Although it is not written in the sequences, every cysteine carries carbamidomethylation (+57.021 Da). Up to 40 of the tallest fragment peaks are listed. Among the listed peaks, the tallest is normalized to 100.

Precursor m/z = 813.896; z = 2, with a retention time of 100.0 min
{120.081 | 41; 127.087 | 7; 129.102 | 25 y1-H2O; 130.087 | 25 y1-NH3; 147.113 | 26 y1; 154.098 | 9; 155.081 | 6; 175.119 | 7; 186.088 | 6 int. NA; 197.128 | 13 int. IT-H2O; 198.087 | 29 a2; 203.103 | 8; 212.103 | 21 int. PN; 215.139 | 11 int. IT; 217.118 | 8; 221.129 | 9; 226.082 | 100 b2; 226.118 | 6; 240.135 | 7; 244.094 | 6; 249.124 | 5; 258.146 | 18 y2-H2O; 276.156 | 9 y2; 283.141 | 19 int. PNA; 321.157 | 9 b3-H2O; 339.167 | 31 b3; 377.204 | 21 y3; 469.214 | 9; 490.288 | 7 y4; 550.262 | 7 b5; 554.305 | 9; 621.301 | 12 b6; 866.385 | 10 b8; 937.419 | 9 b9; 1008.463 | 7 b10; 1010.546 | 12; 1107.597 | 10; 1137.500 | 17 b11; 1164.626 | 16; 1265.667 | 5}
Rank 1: QD(-18.01)LPNAMNAAEITEK, 65%; else QDLPNAMNAAE(-18.01)ITEK, 10%; else something else, 25%
Observed mass: 1625.777 Da

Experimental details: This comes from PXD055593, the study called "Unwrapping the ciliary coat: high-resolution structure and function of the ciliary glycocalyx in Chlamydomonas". The sample material stems from Chlamydomonas reinhardtii. Sample details: strain: M32; genotype: wild type; material: isolated cilia. Enzyme: trypsin. Mass spectrometer: Q Exactive HF. Fragmentation method: HCD.